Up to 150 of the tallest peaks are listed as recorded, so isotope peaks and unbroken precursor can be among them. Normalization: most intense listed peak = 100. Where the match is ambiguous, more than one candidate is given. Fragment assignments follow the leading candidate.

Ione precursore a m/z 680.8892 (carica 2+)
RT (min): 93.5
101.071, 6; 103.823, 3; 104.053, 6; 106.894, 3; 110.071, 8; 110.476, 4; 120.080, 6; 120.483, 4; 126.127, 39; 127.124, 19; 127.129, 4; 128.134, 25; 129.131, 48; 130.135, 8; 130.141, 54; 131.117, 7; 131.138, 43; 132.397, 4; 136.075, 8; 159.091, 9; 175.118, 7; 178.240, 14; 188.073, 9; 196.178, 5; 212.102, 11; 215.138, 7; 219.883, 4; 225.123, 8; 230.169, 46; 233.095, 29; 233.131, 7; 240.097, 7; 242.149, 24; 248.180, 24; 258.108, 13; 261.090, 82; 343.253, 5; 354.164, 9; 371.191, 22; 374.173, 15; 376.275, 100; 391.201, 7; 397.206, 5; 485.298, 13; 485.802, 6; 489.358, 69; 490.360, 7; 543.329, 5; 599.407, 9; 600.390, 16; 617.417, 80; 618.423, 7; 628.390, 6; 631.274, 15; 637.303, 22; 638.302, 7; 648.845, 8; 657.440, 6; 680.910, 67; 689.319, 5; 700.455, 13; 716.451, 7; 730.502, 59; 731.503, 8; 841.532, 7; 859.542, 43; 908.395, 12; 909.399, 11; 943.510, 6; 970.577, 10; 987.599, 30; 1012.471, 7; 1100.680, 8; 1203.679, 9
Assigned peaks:
- 376.275: y1 +K[TMT6plex]
- 489.358: y2 +L
- 617.417: y3 +Q
- 730.502: y4 +I
- 859.542: y5 +E
- 987.599: y6 +Q
- 1100.680: y7 +I
- 261.090: b2 +ME
- 374.173: b3 +I
- 631.274: b5 +QE
- 599.407: y3-H2O
- 600.390: y3-NH3
- 841.532: y5-H2O
- 970.577: y6-NH3
- 485.298: y6-H2O++
- 233.095: a2
- 240.097: int. QE-H2O
- 242.149: int. IQ
- 258.108: int. QE
- 371.191: int. EIQ
- 101.071: immonium Q
- 104.053: immonium M
- 230.169: cleaved tag
- 126.127: tag reporter
- 127.124: tag reporter
- 127.129: tag reporter
- 128.134: tag reporter
- 129.131: tag reporter
- 130.135: tag reporter
- 130.141: tag reporter
- 131.138: tag reporter
- 485.802: y6-H2O++ 13C
- 490.360: y2 13C
- 618.423: y3 13C
- 731.503: y4 13C
Likeliest peptide: MEIQEIQLK[TMT6plex]
Chance of being right: 0.50
Lower-ranked matches: MELQEIQLK[TMT6plex] (prob. 0.50)
Mass alone cannot separate the I and L versions.
Precursor neutral mass: 1359.764 Da

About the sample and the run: In terms of species, the sample is from Felis catus. Recorded for this sample: material: kidney cortex. Protease: trypsin. Source instrument: Orbitrap Fusion Lumos.